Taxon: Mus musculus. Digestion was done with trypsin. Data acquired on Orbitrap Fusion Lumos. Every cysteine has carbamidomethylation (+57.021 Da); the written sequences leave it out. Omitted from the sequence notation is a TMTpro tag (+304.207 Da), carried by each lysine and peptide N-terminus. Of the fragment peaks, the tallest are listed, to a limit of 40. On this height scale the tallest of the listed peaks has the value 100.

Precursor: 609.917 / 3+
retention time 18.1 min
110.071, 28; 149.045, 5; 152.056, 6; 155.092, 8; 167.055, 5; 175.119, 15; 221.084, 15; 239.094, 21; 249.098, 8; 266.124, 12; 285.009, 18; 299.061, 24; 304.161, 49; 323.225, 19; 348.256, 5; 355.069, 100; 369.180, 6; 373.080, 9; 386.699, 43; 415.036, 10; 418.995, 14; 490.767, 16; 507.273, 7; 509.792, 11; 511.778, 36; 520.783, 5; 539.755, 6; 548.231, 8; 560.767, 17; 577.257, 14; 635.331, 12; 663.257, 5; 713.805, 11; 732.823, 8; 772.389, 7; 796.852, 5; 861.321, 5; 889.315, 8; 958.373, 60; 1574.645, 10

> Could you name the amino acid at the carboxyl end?
It is arginine (R).

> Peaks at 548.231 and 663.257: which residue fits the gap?
The spacing comes out at 115.026. That corresponds to aspartate (D), residue mass 115.027.

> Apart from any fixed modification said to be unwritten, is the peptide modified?
Yes, the peptide carries phosphorylation on S6.

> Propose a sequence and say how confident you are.
1. HQSDPS[Phospho]EDEDER [secure, 99%]

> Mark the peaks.
958.373 = y8-H3PO4, 304.161 = y2, 386.699 = b4^2+, 110.071 = imm H, 175.119 = y1, 577.257 = parent-H3PO4^3+, 713.805 = b10-H3PO4^2+, 548.231 = y4, 772.389 = b4, 663.257 = y5, 861.321 = y7-H3PO4

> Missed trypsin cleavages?
Zero missed sites.

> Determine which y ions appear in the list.
y1, y2, y4 and y5.

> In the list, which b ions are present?
b4.

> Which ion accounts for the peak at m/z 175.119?
You are looking at y1 at m/z 175.119, which corresponds to the last residue (R), charge 1+.